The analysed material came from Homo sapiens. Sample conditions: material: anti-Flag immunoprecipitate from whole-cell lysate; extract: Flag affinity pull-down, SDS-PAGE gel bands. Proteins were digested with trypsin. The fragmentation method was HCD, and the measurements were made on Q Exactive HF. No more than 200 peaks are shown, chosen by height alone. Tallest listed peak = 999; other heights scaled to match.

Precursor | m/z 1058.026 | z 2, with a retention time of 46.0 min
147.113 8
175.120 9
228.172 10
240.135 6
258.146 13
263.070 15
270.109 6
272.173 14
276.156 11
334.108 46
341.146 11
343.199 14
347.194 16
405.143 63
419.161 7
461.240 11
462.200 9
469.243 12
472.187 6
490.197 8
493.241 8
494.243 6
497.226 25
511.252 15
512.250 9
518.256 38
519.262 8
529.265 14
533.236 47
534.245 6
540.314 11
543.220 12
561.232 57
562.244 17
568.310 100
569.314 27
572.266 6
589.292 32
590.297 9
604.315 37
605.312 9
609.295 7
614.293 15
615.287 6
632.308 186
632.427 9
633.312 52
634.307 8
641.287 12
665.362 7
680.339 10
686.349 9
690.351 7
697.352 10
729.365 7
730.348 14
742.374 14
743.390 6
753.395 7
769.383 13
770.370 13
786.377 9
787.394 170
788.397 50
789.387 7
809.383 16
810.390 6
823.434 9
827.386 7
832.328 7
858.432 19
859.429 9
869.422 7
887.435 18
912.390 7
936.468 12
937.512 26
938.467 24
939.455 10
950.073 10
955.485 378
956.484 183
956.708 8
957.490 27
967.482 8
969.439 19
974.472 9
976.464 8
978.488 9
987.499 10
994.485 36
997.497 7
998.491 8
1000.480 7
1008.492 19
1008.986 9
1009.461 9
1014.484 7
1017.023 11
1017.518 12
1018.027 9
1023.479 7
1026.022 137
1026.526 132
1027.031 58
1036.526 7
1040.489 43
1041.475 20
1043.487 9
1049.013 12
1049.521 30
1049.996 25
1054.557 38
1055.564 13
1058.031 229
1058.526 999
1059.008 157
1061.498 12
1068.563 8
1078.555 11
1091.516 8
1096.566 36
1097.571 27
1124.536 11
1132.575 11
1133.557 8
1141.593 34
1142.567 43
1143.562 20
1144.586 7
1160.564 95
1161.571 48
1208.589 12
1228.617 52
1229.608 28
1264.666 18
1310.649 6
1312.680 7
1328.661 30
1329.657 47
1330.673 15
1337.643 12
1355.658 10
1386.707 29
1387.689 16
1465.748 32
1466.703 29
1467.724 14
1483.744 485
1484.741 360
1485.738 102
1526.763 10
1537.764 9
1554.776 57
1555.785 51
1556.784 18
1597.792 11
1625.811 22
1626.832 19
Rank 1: VKDM[Oxidation]AAPGTSSVPAPTAGNAEK - very strong
Mods: oxidation on M4 | Molecular formula: C88H147N25O33S | Calculated monoisotopic mass: 2114.0314 Da | Share of listed intensity explained: 66% | Protein match: Probable ATP-dependent RNA helicase DDX46 (DDX46, Q7L014) | Protein positions: 827-848 | Organism: Homo sapiens | Precursor neutral mass: 2114.037 Da | Residues the ladder does not order: none
Annotation: 1483.744 -> y16 | 955.485 -> y10 | 1484.741 -> y16 13C | 1058.031 -> precursor^2+ | 632.308 -> b6 | 956.484 -> y10 13C | 787.394 -> y8 | 1026.022 -> precursor-CH4SO^2+ | 1026.526 -> precursor-CH4SO^2+ 13C | 1485.738 -> y16 13C2 | 568.310 -> b6-CH4SO | 1160.564 -> b12 | 405.143 -> internal DM[Oxidation]AA | 1027.031 -> precursor-CH4SO^2+ 13C2 | 1554.776 -> y17 | 633.312 -> b6 13C | 1228.617 -> y13 | 1555.785 -> y17 13C | 788.397 -> y8 13C | 1161.571 -> b12 13C | 1329.657 -> y14 | 334.108 -> internal DM[Oxidation]A | 1142.567 -> b12-H2O | 518.256 -> y5 | 1054.557 -> y11 | 604.315 -> a6 | 1096.566 -> b12-CH4SO | 1141.593 -> y12 | 589.292 -> y6 | 1465.748 -> y16-H2O | 1049.521 -> precursor-NH3^2+ | 1328.661 -> b14 | 1466.703 -> y16-NH3 | 1386.707 -> y15 | 569.314 -> b6-CH4SO 13C | 957.490 -> y10 13C2 | 1097.571 -> b12-CH4SO 13C | 938.467 -> y10-NH3 | 1625.811 -> y18 | 1143.562 -> b12-H2O 13C | 858.432 -> y9 | 1008.492 -> y21^2+ | 1556.784 -> y17 13C2 | 887.435 -> b9 | 347.194 -> y3 | 614.293 -> b6-H2O | 263.070 -> internal DM[Oxidation] | 343.199 -> b3 | 742.374 -> y16^2+ | 529.265 -> internal PGTSSV | 1055.564 -> y11 13C | 770.370 -> y8-NH3 | 258.146 -> y2-H2O | 769.383 -> y8-H2O | 1049.013 -> precursor-H2O^2+ | 1061.498 -> b11 | 276.156 -> y2 | 1597.792 -> b17 | 1132.575 -> a12 | 461.240 -> y4 | 1526.763 -> b16 | 228.172 -> b2 | 1008.986 -> y21^2+ 13C | 1043.487 -> b11-H2O | 462.200 -> internal KDM[Oxidation]A | 1537.764 -> y17-NH3 | 859.429 -> y9 13C | 974.472 -> b10 | 786.377 -> b8 | 823.434 -> b9-CH4SO | 590.297 -> y6 13C | 512.250 -> internal PTAGNA | 519.262 -> y5 13C | 998.491 -> b11-CH4SO 13C | 147.113 -> y1 | 976.464 -> b21-NH3^2+ | 729.365 -> b7 | 869.422 -> b9-H2O | 665.362 -> b7-CH4SO | 997.497 -> b11-CH4SO | 1036.526 -> y11-H2O | 690.351 -> y7 | 1310.649 -> b14-H2O | 240.135 -> internal AAP | 572.266 -> y6-NH3 | 615.287 -> b6-NH3